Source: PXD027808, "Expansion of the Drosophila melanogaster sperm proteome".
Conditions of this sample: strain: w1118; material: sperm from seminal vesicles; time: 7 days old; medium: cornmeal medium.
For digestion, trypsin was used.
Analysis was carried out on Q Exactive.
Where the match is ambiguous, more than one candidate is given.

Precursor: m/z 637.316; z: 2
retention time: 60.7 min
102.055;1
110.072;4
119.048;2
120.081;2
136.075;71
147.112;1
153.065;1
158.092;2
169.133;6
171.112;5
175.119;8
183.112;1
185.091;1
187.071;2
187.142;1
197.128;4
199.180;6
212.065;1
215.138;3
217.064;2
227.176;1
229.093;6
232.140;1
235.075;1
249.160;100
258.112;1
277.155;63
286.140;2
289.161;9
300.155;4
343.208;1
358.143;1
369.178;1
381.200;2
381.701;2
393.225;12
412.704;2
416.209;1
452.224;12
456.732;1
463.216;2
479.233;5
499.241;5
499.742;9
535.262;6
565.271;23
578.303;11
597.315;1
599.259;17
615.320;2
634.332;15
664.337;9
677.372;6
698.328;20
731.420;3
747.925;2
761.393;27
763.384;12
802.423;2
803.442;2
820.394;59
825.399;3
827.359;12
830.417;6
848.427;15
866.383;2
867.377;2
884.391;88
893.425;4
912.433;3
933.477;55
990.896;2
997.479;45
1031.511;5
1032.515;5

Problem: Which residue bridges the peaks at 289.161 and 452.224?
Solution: The step is 163.063; tyrosine (Y) has residue mass 163.063 and matches it.

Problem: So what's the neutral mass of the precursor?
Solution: M = (m/z − 1.00728) × 2 = 1272.617 Da.

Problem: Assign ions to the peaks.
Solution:
- y1, 175.119
- y2, 232.140
- y3, 289.161
- y4, 452.224
- y5, 599.259
- y6, 698.328
- y8, 884.391
- y9, 997.479
- y9^2+, 499.241
- b2, 277.155
- y1-NH3, 158.092
- y5-CH4SO, 535.262
- y6-CH4SO, 634.332
- y8-CH4SO, 820.394
- y8-H2O, 866.383
- y9-CH4SO, 933.477
- a2, 249.160
- int(IG), 171.112
- int(GE), 187.071
- int(LI-CO), 199.180
- int(LI), 227.176
- int(GEV), 286.140
- int(IGE), 300.155
- imm(E), 102.055
- imm(Y), 136.075

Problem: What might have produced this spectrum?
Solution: YLIGEVM[Oxidation]YGGR
Probability: 99%
Likely co-fragmented peptide: NNLHVVM[Oxidation]SM[Oxidation]SPVGDAFR (3+), giving b2 229.093, y3 393.225, b4 479.233, y5 565.271, b5 578.303, y6 664.337, b6 677.372, y7 761.393, y8 848.427